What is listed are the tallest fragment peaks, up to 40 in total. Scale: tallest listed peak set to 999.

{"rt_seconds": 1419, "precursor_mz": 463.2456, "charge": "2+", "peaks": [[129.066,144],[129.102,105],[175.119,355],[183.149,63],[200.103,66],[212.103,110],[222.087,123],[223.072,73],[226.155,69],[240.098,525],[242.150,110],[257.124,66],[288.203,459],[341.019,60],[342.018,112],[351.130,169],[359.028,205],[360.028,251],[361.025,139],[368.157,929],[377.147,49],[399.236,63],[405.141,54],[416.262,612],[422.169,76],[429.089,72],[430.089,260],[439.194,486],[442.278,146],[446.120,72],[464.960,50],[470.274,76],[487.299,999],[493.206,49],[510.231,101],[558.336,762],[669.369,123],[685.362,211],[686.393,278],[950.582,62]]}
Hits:
1) (pyro)-QQQAAQIR (prob. 0.99)
PTMs: cyclisation to pyroglutamate on the N-terminus
Formula: C38H64N14O13
Mass error: -1.2 ppm
Bond coverage: 6 of 7
Protein match: Leucine-rich repeat and coiled-coil domain-containing protein 1 (LRRCC1, Q9C099)
Protein's organism: Homo sapiens
Annotation: 175.119 = y1, 200.103 = internal QA, 212.103 = a2, 222.087 = b2-H2O, 223.072 = b2-NH3, 240.098 = b2, 242.150 = internal QI, 257.124 = internal QQ, 288.203 = y2, 351.130 = b3-NH3, 368.157 = b3, 399.236 = y3-NH3, 416.262 = y3, 422.169 = b4-NH3, 439.194 = b4, 470.274 = y4-NH3, 487.299 = y4, 493.206 = b5-NH3, 510.231 = b5, 558.336 = y5, 669.369 = y6-NH3, 686.393 = y6

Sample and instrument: This sample is of Homo sapiens origin. The protein sample was treated with trypsin for digestion. Fragmentation | HCD.